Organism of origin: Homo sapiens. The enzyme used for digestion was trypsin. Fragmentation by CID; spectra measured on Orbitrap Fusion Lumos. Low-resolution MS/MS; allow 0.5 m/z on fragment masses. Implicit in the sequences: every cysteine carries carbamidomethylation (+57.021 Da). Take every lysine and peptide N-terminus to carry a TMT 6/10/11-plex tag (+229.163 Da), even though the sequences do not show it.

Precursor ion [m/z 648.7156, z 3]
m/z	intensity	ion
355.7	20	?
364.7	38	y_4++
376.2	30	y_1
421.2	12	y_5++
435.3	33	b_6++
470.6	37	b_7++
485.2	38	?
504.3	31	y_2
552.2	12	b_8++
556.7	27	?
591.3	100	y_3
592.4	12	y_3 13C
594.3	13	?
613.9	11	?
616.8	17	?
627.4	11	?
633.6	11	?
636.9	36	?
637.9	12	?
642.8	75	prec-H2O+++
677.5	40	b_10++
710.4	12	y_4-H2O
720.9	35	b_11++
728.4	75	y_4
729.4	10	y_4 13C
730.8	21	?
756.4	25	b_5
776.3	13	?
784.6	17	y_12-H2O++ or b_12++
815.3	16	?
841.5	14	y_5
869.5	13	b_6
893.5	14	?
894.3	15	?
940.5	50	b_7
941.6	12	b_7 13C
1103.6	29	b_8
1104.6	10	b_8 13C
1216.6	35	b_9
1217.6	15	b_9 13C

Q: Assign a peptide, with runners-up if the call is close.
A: EVLQGLAYLHSQK
P(correct): 0.99
Close rivals: nothing close

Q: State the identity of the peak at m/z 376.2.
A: Ion: y_1. m/z: 376.2. Corresponds to the last residue (K), charge 1+.